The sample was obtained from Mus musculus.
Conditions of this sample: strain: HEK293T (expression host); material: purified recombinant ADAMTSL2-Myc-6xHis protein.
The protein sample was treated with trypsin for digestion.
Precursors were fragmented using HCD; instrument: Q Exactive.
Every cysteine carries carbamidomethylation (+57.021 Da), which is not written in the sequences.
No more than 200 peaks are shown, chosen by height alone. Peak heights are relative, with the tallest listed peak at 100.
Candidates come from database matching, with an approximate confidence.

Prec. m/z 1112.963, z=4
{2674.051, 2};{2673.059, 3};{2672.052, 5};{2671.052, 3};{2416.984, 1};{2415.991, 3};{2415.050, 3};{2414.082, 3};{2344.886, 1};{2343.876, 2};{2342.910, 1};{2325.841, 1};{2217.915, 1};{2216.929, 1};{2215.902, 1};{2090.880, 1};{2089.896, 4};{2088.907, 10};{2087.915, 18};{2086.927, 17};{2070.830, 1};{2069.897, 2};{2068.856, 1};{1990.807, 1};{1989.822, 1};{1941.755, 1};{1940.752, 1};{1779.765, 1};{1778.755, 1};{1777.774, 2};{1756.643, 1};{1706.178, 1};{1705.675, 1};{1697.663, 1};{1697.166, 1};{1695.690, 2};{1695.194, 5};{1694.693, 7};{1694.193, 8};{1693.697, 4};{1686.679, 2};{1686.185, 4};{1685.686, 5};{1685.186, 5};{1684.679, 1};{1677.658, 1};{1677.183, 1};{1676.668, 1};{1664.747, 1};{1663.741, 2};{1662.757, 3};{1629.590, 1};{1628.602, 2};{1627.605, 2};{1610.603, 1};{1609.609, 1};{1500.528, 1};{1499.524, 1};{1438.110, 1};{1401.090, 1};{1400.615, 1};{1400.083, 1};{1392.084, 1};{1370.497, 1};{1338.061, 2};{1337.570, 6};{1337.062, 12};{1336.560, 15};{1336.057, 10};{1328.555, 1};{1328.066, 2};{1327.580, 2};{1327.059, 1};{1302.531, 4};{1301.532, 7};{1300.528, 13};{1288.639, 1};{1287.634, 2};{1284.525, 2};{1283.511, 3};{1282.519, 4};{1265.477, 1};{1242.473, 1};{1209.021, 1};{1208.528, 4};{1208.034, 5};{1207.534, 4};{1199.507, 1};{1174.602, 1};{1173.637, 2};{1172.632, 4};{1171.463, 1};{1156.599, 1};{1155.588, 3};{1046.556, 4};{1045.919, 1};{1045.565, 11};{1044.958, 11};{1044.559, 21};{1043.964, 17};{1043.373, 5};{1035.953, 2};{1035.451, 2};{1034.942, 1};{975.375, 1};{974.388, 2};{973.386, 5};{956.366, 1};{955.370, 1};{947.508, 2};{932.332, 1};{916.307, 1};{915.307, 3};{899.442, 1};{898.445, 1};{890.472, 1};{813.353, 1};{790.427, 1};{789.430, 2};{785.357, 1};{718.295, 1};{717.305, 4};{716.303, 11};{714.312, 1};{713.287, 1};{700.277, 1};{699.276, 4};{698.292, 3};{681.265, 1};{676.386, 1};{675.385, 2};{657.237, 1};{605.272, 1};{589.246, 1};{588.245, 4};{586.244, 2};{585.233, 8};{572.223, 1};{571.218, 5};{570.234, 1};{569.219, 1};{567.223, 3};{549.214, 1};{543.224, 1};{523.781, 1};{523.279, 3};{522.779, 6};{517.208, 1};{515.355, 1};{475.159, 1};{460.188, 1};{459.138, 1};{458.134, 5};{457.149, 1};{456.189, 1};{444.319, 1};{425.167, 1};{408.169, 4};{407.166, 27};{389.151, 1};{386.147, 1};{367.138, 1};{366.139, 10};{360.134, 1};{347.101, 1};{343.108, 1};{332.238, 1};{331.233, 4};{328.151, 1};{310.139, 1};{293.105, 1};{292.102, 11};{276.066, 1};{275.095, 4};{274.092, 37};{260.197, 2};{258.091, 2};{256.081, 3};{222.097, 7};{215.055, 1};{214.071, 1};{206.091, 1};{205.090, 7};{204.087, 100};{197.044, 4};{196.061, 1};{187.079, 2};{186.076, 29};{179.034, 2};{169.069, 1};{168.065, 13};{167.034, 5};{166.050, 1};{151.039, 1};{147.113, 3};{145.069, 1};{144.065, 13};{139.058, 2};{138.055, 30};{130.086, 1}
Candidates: none found